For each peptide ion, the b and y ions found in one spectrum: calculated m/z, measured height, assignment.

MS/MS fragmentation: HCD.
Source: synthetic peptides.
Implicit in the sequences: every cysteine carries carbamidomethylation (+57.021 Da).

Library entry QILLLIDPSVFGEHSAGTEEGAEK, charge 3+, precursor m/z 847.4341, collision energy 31
147.113 (6.2) "y1"
242.150 (28.7) "b2"
276.155 (5.3) "y2"
347.193 (1.3) "y3"
355.234 (22.5) "b3"
404.214 (7.7) "y4"
468.318 (12.6) "b4"
533.257 (6.1) "y5"
558.252 (4.8) "y11^2+"
581.402 (3.3) "b5"
651.284 (3.8) "y13^2+"
662.299 (2.1) "y6"
724.818 (11.0) "y14^2+"
774.352 (4.6) "y15^2+"
817.868 (4.1) "y16^2+"
820.368 (7.3) "y8"
866.395 (100.0) "y17^2+"
891.405 (7.0) "y9"
923.908 (29.1) "y18^2+"
978.437 (14.6) "y10"
980.450 (26.6) "y19^2+"
1036.992 (18.3) "y20^2+"
1093.534 (7.2) "y21^2+"
1115.496 (12.5) "y11"
1150.076 (6.8) "y22^2+"
1244.539 (2.3) "y12"
1301.560 (13.9) "y13"
1448.629 (15.5) "y14"
1547.697 (1.9) "y15"
1634.729 (1.7) "y16"
1731.782 (7.1) "y17"
1846.809 (1.9) "y18"

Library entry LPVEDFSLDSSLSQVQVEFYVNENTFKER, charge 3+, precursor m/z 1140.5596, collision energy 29
175.119 (25.0) "y1"
211.144 (69.8) "b2"
304.162 (20.1) "y2"
310.213 (41.0) "b3"
432.257 (21.5) "y3"
439.255 (41.8) "b4"
462.233 (2.7) "y7^2+"
519.254 (18.4) "y8^2+"
554.282 (58.6) "b5"
568.788 (20.9) "y9^2+"
579.325 (18.3) "y4"
650.320 (33.2) "y10^2+"
680.373 (16.2) "y5"
701.350 (34.9) "b6"
723.854 (36.3) "y11^2+"
788.376 (70.6) "y12^2+"
788.383 (70.6) "b7"
794.416 (36.6) "y6"
837.910 (26.4) "y13^2+"
901.467 (21.0) "b8"
901.939 (30.7) "y14^2+"
923.458 (49.6) "y7"
951.473 (22.0) "y15^2+"
1015.503 (13.4) "y16^2+"
1016.494 (46.8) "b9"
1037.501 (100.0) "y8"
1059.019 (36.9) "y17^2+"
1103.526 (80.3) "b10"
1115.561 (16.5) "y18^2+"
1136.569 (78.6) "y9"
1159.077 (21.7) "y19^2+"
1190.558 (28.3) "b11"
1202.593 (50.8) "y20^2+"
1260.106 (58.1) "y21^2+"
1299.633 (75.2) "y10"
1303.642 (19.0) "b12"
1316.648 (36.5) "y22^2+"
1360.164 (48.7) "y23^2+"
1390.674 (8.2) "b13"
1433.698 (29.8) "y24^2+"
1446.701 (65.1) "y11"
1491.212 (28.5) "y25^2+"
1518.732 (13.9) "b14"
1555.733 (27.6) "y26^2+"
1575.744 (72.5) "y12"
1605.267 (22.8) "y27^2+"
1617.801 (16.5) "b15"
1674.812 (30.4) "y13"
1745.859 (4.8) "b16"
1802.871 (26.2) "y14"
1901.939 (7.4) "y15"

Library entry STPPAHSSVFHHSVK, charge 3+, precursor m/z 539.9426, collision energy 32
147.113 (8.9) "y1"
189.087 (20.9) "b2"
235.640 (1.1) "y4^2+"
246.181 (2.8) "y2"
304.169 (2.8) "y5^2+"
333.213 (8.8) "y3"
377.703 (2.9) "y6^2+"
427.238 (0.9) "y7^2+"
470.272 (12.2) "y4"
514.270 (2.8) "y9^2+"
582.799 (13.3) "y10^2+"
591.289 (0.5) "b6"
607.331 (8.4) "y5"
618.318 (7.4) "y11^2+"
666.844 (47.3) "y12^2+"
715.370 (100.0) "y13^2+"
754.399 (8.6) "y6"
765.894 (0.5) "y14^2+"
853.468 (3.0) "y7"
864.421 (1.0) "b9"
940.500 (4.7) "y8"
1027.532 (7.5) "y9"
1164.591 (2.0) "y10"
1235.628 (1.7) "y11"
1332.681 (1.3) "y12"

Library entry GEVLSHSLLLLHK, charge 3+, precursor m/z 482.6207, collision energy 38
147.113 (67.8) "y1"
187.071 (100.0) "b2"
284.172 (84.9) "y2"
286.140 (19.0) "b3"
397.256 (29.9) "y3"
480.803 (37.6) "y8^2+"
510.340 (23.2) "y4"
524.319 (32.1) "y9^2+"
580.861 (25.8) "y10^2+"
623.424 (17.6) "y5"
630.395 (5.8) "y11^2+"
736.508 (20.3) "y6"
823.540 (49.2) "y7"
1047.631 (6.1) "y9"

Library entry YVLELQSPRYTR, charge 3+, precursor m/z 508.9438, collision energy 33
175.119 (3.0) "y1"
263.139 (7.6) "b2"
276.167 (0.3) "y2"
346.696 (0.9) "y5^2+"
376.223 (0.4) "b3"
390.212 (1.5) "y6^2+"
439.230 (0.9) "y3"
454.241 (2.5) "y7^2+"
505.266 (0.1) "b4"
510.783 (18.0) "y8^2+"
575.304 (20.9) "y9^2+"
631.846 (100.0) "y10^2+"
681.380 (13.7) "y11^2+"
692.384 (0.5) "y5"
779.416 (0.5) "y6"
907.474 (0.3) "y7"
1020.559 (0.3) "y8"

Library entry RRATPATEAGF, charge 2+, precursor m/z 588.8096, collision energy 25
166.086 (12.3) "y1"
223.108 (15.1) "y2"
294.145 (7.8) "y3"
313.210 (5.2) "b2"
377.720 (6.4) "b7^2+"
384.247 (5.4) "b3"
442.241 (100.0) "b8^2+"
477.759 (51.3) "b9^2+"
506.270 (52.3) "b10^2+"
692.325 (16.6) "y7"
793.373 (2.5) "y8"
883.474 (4.6) "b8"
954.512 (4.5) "b9"